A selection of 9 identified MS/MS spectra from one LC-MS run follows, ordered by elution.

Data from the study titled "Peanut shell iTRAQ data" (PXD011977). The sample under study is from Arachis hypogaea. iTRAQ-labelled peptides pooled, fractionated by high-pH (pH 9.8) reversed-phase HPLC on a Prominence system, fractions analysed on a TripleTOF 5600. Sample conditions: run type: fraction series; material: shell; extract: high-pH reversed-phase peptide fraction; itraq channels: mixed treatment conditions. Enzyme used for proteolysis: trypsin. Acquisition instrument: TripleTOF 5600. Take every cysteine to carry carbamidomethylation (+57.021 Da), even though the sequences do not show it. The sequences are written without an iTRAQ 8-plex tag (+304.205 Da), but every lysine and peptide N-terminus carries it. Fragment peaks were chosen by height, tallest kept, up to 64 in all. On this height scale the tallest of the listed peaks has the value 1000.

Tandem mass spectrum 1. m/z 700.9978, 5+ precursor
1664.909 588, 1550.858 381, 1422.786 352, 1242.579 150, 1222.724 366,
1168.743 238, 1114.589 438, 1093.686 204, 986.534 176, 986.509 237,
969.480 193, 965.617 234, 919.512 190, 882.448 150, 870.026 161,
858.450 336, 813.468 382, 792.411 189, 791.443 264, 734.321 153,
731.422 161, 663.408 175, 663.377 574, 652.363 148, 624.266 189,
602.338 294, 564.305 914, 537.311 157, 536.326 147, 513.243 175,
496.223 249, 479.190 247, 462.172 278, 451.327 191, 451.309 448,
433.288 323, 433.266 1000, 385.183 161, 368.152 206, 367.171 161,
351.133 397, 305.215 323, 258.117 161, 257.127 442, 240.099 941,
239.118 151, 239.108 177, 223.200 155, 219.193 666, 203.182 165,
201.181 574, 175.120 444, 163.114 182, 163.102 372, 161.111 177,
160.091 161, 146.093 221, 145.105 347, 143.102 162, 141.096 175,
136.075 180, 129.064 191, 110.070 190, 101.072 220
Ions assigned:
mz,ion
451.327,y(1) +K
1168.743,y(5)
965.617,b(3) +KLD
1093.686,b(4) +Q
1222.724,b(5) +E
1422.786,b(7) +AE
1550.858,b(8) +Q
1664.909,b(9) +N
101.072,Imm-Q
Putative IDs:
1. KLDQEAEQNVINGVADGEVKK | 90%
Matched intensity: 15% | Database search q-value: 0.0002

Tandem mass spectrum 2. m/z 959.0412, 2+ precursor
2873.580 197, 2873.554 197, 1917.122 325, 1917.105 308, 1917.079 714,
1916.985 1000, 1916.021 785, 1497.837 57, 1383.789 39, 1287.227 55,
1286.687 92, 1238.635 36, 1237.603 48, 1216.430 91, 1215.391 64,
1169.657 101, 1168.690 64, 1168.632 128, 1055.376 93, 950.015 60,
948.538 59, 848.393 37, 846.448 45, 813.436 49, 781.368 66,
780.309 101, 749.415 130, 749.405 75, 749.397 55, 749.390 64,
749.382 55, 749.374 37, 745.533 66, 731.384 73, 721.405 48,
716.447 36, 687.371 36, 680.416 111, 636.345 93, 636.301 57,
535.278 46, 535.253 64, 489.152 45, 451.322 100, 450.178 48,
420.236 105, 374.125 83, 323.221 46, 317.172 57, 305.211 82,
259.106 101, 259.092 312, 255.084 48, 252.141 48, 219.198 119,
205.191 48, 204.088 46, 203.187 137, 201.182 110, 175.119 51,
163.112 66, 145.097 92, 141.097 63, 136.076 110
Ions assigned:
mz,ion
451.322,y(1) +K
680.416,y(4) +GAT
1168.632,y(8)
1497.837,y(11) +DTL
749.405,y(11)^2+
420.236,b(1) +D
749.397,b(4) +DTL
846.448,b(5) +P
1237.603,b(8) +LYD
731.384,b(4)-H2O
950.015,prec-H2O^2+
136.076,Imm-Y
305.211,cleaved tag
Putative IDs:
1. DDTLPLYDGATK | 90%
Matched intensity: 13% | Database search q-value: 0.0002

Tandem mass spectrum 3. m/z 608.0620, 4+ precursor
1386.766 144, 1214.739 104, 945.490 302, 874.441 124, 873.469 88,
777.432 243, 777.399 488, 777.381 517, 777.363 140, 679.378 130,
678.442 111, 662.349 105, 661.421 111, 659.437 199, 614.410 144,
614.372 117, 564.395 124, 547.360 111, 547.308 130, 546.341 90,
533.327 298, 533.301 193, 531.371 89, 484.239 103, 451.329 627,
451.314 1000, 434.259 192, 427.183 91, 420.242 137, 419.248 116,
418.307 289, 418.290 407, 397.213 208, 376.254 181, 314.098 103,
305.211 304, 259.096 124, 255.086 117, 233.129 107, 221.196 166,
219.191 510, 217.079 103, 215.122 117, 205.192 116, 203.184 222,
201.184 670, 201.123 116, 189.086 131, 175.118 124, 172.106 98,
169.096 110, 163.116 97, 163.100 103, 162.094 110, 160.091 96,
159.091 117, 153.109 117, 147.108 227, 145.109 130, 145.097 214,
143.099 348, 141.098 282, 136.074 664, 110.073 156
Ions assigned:
mz,ion
451.314,y(1) +K
564.395,y(2) +L
678.442,y(3) +N
418.290,b(1) +L
533.327,b(2) +D
777.399,b(4) +ED
874.441,b(5) +P
945.490,b(6) +A
661.421,y(3)-NH3
484.239,int. PALDS
136.074,Imm-Y
305.211,cleaved tag
Putative IDs:
1. LDEDPALDSEYAQNLK | 99%
Matched intensity: 30% | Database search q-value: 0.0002

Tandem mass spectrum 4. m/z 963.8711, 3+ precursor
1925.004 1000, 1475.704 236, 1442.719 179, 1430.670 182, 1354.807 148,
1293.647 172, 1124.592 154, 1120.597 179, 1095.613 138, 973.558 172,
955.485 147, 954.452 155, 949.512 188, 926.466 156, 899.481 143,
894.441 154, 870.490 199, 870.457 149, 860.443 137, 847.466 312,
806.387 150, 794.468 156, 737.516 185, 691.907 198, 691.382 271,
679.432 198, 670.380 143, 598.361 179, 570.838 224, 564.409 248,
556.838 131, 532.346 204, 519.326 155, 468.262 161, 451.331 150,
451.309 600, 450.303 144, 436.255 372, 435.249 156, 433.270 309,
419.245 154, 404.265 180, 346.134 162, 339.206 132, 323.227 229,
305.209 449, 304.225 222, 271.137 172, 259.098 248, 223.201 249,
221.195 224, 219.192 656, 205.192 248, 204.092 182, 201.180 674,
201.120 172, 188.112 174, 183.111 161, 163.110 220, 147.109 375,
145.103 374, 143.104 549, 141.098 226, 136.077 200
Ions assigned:
mz,ion
451.309,y(1) +K
564.409,y(2) +L
679.432,y(3) +D
794.468,y(4) +D
737.516,b(1) +K
570.838,b(5)^2+
691.907,b(7)^2+ +LE
870.490,b(10)^2+ +LED
Putative IDs:
1. KGMSQLELEDEVQDDLK | 90%
Matched intensity: 13% | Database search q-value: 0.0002

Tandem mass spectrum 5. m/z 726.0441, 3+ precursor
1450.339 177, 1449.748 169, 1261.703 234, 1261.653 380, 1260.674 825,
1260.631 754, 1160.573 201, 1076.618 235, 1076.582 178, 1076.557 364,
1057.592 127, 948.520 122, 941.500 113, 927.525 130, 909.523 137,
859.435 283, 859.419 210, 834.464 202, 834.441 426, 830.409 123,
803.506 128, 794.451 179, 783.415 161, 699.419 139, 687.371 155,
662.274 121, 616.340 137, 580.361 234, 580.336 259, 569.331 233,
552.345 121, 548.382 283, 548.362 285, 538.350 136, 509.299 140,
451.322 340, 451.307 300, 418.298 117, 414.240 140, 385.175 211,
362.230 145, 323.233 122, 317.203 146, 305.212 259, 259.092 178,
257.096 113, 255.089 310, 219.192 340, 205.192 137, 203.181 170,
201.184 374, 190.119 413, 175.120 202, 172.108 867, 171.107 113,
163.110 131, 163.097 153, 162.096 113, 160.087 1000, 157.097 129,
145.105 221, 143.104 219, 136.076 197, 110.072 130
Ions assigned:
mz,ion
175.120,y(1) +R
616.340,y(5)
687.371,y(6) +A
859.419,y(8) +GD
362.230,b(1) +G
509.299,b(2) +F
580.336,b(3) +A
927.525,b(6) +FVT
909.523,b(6)-H2O
552.345,a(3)
305.212,cleaved tag
Putative IDs:
1. GFAFVTM(ox)GSVGDAQEAIR | 90%
Matched intensity: 12% | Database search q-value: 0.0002

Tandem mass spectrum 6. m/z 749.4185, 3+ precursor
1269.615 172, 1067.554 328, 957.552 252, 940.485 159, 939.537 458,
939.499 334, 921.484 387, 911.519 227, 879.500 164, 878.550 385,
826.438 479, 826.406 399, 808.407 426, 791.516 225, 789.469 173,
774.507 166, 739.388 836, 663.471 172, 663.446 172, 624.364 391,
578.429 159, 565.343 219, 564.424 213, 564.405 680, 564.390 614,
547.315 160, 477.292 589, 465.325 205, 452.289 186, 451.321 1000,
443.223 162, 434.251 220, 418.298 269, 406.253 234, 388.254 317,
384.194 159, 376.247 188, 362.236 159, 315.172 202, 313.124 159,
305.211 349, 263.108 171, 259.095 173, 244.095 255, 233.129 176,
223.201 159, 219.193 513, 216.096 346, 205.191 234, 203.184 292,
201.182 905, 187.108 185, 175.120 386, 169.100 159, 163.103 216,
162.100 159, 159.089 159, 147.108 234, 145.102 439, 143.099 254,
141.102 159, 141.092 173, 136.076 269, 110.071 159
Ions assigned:
mz,ion
451.321,y(1) +K
564.405,y(2) +I
663.471,y(3) +V
791.516,y(4) +Q
878.550,y(5) +S
406.253,b(1) +T
477.292,b(2) +A
624.364,b(3) +F
739.388,b(4) +D
826.438,b(5) +S
939.499,b(6) +L
1067.554,b(7) +Q
1269.615,b(9) +DS
774.507,y(4)-NH3
808.407,b(5)-H2O
921.484,b(6)-H2O
305.211,cleaved tag
Putative IDs:
1. TAFDSLQDSVSQVIK | 99%
Matched intensity: 38% | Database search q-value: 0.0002

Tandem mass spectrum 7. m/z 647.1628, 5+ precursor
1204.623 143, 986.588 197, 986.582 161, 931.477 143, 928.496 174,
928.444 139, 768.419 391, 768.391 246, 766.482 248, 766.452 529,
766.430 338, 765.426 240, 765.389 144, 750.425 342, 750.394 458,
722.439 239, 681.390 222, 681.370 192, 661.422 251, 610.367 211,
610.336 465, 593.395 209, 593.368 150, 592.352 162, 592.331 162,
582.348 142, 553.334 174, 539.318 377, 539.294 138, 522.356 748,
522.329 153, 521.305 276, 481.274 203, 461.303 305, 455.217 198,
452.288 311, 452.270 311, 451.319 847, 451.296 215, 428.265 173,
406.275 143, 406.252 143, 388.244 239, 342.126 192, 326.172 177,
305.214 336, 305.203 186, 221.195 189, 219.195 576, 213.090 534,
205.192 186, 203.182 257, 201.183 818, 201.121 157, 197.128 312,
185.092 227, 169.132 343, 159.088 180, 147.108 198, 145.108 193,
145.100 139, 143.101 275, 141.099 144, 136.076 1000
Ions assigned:
mz,ion
451.319,y(1) +K
522.356,y(2) +A
593.395,y(3) +A
722.439,y(4) +E
452.288,b(1) +F
539.318,b(2) +S
681.390,b(4) +AA
768.419,b(5) +S
931.477,b(6) +Y
521.305,b(2)-H2O
592.331,b(3)-H2O
582.348,a(3)
326.172,int. PDL
455.217,int. PDLE
661.422,int. EVK
986.588,int. PDLEVK
136.076,Imm-Y
305.214,cleaved tag
Putative IDs:
1. FSAASYPDLEVKPVVNALEAAK | 90%
Matched intensity: 35% | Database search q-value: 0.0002

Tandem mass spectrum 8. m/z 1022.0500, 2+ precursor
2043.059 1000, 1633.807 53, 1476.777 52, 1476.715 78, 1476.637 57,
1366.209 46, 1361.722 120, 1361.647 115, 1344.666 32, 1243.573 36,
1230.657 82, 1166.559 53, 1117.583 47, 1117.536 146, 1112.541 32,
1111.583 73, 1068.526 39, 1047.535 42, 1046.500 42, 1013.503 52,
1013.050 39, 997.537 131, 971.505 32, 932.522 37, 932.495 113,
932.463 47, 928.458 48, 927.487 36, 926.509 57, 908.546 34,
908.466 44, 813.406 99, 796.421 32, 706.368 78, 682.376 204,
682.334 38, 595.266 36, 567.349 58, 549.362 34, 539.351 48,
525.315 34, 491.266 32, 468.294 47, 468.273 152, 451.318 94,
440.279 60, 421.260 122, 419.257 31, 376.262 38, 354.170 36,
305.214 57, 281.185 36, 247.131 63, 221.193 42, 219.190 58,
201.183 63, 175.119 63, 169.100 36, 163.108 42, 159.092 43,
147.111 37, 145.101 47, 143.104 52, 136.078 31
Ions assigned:
mz,ion
175.119,y(1) +R
421.260,y(3) +VF
932.495,y(8)
1117.583,y(10) +AN
1230.657,y(11) +I
1361.722,y(12) +M
1476.715,y(13) +D
468.273,b(1) +Y
567.349,b(2) +V
682.376,b(3) +D
813.406,b(4) +M
926.509,b(5) +I
997.537,b(6) +A
1111.583,b(7) +N
1344.666,y(12)-NH3
440.279,a(1)
539.351,a(2)
1013.050,prec-H2O^2+
1013.503,prec-NH3^2+
2043.059,prec
136.078,Imm-Y
305.214,cleaved tag
Putative IDs:
1. YVDMIANPEVADVFR | 99%
Matched intensity: 57% | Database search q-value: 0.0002

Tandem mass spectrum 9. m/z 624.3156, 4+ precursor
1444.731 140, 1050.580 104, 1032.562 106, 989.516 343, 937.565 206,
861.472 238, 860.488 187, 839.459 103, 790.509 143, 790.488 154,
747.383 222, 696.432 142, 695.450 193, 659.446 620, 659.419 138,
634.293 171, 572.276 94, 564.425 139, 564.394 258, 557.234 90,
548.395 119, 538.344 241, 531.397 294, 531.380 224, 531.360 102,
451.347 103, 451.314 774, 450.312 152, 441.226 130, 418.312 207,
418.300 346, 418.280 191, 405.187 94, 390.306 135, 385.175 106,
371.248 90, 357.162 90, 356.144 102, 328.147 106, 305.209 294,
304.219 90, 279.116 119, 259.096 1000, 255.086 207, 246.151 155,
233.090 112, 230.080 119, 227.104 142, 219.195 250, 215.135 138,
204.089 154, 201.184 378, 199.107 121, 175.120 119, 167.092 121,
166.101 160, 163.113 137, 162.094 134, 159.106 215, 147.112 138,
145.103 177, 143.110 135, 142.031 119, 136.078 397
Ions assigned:
mz,ion
451.314,y(1) +K
564.394,y(2) +L
695.450,y(3) +M
1050.580,y(6) +PEE
418.300,b(1) +L
531.380,b(2) +I
659.446,b(3) +Q
790.488,b(4) +M
937.565,b(5) +F
1444.731,b(9)
1032.562,y(6)-H2O
390.306,a(1)
136.078,Imm-Y
Putative IDs:
1. LIQMFYNDDPEEMLK | 99%
Matched intensity: 29% | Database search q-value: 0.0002